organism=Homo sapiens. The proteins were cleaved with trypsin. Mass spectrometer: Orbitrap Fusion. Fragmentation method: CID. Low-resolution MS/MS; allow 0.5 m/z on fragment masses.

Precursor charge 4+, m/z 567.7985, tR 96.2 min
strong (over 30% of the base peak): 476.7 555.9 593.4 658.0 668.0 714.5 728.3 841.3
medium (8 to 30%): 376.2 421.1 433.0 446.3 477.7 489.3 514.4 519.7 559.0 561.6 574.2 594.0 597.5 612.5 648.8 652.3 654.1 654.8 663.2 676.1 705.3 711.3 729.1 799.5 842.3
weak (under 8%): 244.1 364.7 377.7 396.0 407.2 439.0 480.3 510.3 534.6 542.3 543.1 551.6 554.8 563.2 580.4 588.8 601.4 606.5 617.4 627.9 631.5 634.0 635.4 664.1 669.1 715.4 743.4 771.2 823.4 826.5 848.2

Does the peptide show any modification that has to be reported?
Yes, report a TMT 6/10/11-plex tag on K17.

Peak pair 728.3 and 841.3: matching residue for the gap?
The residue mass of leucine or isoleucine (L/I) is 113.1, which matches the gap of 113.0.

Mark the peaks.
376.2 (y1) | 489.3 (y2) | 617.4 (y3) | 446.3 (y5^2) | 519.7 (y6^2) | 593.4 (y7^2) | 658.0 (y8^2) | 714.5 (y9^2) | 476.7 (y9^3) | 514.4 (y10^3) | 799.5 (y11^2) | 848.2 (y12^2) | 668.0 (y15^3) | 574.2 (b5) | 728.3 (b7) | 841.3 (b8) | 421.1 (b8^2) | 542.3 (b10^2) | 826.5 (b14^2) | 842.3 (b8 isotope)

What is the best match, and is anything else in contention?
HEYGSPGILEFFHHQLK[+229.1629], confident, 99%

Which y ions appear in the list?
y1, y2, y3, y5, y6, y7, y8, y9, y10, y11, y12 and y15.